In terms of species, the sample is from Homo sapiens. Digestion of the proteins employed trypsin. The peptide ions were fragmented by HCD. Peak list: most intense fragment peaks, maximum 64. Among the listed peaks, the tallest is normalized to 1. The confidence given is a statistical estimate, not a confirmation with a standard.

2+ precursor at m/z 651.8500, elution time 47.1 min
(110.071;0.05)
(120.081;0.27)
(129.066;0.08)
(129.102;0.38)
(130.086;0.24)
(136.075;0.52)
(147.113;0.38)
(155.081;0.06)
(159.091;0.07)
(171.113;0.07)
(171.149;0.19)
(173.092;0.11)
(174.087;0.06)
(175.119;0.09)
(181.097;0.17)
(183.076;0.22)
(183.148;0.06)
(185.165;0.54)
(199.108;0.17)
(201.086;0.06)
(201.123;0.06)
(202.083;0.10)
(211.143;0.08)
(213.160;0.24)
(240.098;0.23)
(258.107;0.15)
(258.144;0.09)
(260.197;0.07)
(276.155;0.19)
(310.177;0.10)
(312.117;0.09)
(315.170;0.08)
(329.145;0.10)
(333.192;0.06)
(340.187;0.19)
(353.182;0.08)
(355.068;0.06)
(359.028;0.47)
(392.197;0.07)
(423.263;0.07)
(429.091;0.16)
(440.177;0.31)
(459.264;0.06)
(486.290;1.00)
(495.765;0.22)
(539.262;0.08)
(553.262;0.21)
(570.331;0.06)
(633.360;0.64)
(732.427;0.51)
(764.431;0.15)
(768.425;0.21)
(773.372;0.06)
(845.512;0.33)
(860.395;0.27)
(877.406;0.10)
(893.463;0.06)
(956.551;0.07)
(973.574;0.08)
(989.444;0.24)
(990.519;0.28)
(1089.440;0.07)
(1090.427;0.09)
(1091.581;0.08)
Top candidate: Q[Deamidated]AEQLVFPLEK (firm, 99%)
Modifications: deamidation on Q1
Formula: C60H95N13O19
Calculated monoisotopic mass: 1301.6867 Da
Mass error: -1.0 ppm
Backbone bonds with an ion: 8 of 10
Stretches of unproven order: Q1-A2, P8-L9
Ion assignments: 120.081 (immonium F); 129.102 (y1-18); 130.086 (y1-17); 147.113 (y1); 173.092 (a2); 183.076 (b2-18); 183.148 (int. PL-28); 185.165 (int. LV-28); 201.086 (b2); 211.143 (int. PL); 213.160 (int. LV); 240.098 (int. EQ-18); 258.107 (int. EQ); 258.144 (y2-18); 276.155 (y2); 312.117 (b3-18); 329.145 (int. AEQ); 340.187 (int. PLE); 423.263 (y7(2+)); 440.177 (b4-18); 486.290 (y4); 553.262 (b5-18); 633.360 (y5); 732.427 (y6); 845.512 (y7); 956.551 (y8-17); 973.574 (y8)